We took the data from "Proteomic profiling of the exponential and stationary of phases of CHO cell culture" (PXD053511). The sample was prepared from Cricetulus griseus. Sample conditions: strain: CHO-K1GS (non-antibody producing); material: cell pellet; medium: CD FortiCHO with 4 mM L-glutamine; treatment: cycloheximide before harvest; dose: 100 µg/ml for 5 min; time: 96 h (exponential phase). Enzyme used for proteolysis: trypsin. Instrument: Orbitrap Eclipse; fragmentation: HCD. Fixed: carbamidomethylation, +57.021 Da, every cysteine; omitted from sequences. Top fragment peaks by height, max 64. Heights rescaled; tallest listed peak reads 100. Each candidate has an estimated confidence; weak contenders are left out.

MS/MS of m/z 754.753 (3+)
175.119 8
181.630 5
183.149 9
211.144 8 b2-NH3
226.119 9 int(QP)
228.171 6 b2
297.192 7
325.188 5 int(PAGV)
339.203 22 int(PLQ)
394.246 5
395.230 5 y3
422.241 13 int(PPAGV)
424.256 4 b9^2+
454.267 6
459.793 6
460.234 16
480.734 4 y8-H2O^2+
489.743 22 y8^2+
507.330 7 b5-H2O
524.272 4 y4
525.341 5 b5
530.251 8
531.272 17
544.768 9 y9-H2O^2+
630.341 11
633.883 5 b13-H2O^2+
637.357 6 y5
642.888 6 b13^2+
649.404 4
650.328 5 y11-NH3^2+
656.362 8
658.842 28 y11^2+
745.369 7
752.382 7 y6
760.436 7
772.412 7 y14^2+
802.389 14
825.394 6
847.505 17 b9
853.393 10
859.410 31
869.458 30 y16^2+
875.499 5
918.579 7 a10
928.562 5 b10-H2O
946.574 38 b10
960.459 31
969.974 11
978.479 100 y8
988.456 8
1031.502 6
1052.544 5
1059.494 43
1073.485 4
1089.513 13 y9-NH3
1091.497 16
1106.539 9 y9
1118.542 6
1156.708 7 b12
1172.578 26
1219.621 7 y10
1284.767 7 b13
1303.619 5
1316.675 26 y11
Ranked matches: {"VKTPVPPAGVPLQPEDLEFTK": 0.99}
Modifications: none
Explained intensity: 56%
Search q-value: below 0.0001
Protein: Cytochrome b-c1 complex subunit 2, mitochondrial (LOC100750822, G3IGA2)